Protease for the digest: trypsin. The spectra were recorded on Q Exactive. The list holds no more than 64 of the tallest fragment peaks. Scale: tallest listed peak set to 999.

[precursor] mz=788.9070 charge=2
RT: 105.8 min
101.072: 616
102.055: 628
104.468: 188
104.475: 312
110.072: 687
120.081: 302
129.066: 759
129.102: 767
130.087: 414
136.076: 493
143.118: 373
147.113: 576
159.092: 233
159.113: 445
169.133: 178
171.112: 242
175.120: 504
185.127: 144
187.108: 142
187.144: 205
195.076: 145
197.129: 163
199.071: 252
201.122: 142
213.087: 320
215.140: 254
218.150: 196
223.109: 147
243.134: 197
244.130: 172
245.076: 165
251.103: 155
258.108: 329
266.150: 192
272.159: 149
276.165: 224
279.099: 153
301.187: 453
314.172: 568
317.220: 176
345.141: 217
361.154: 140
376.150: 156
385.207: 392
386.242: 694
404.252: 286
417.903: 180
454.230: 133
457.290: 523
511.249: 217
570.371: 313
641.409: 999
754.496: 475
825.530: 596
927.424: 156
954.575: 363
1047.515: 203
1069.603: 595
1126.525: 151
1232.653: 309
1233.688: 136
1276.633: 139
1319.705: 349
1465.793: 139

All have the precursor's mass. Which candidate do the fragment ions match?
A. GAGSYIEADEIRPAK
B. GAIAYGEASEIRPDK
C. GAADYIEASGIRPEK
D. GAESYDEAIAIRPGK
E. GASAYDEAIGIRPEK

D, GAESYDEAIAIRPGK. b and y ions matched in the spectrum: 3 for A, 2 for B, 2 for C, 15 for D and 2 for E.

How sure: probable
Peaks accounted for: 101.07 a2, 102.06 imm E, 129.07 b2, 129.10 y1-H2O, 130.09 y1-NH3, 136.08 imm Y, 147.11 y1, 185.13 int. AI, 187.11 y2-NH3, 223.11 int. SY-CO, 245.08 int. DE, 251.10 int. SY, 258.11 b3, 279.10 int. YD, 301.19 y3, 314.17 int. EAI, 345.14 b4, 385.21 int. EAIA, 457.29 y4, 570.37 y5, 641.41 y6, 754.50 y7, 825.53 y8, 954.58 y9, 1069.60 y10, 1232.65 y11, 1276.63 b12, 1319.71 y12